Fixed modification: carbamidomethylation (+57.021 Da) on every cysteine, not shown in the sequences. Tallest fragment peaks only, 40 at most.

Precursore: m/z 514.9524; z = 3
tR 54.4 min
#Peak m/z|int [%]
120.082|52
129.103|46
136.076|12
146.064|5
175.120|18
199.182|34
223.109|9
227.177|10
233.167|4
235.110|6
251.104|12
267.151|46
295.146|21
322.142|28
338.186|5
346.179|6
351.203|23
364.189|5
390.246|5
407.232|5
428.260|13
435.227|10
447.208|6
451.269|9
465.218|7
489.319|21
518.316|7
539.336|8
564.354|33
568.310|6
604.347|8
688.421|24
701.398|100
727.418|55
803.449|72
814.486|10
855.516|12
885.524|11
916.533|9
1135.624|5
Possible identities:
#1 FFISYAIPDVSKR, probability 99%
Elemental formula: C74H111N17O19 | Calculated monoisotopic mass: 1541.8242 Da | Precursor error: +7.2 ppm | Explained intensity: 53% | From protein: Anoctamin-6 (ANO6, Q4KMQ2) | Protein positions: 850-862 | Order not shown by the fragments: S4-Y5, S11-K12
Fragment annotation:
| m/z | ion |
|---|---|
| 120.082 | immonium F |
| 136.076 | immonium Y |
| 175.120 | y1+ |
| 223.109 | internal-SY-CO |
| 235.110 | internal-YA |
| 251.104 | internal-SY |
| 267.151 | a2+ |
| 295.146 | b2+ |
| 322.142 | internal-SYA |
| 346.179 | internal-ISY-H2O |
| 351.203 | y6++ |
| 364.189 | internal-ISY |
| 390.246 | y3+ |
| 435.227 | internal-ISYA |
| 489.319 | y4+ |
| 568.310 | y10++ |
| 604.347 | y5+ |
| 701.398 | y6+ |
| 814.486 | y7+ |
| 885.524 | y8+ |
| 1135.624 | y10+ |

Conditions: The biological material was derived from Homo sapiens. The proteins were cleaved with trypsin. Fragmentation was carried out by HCD.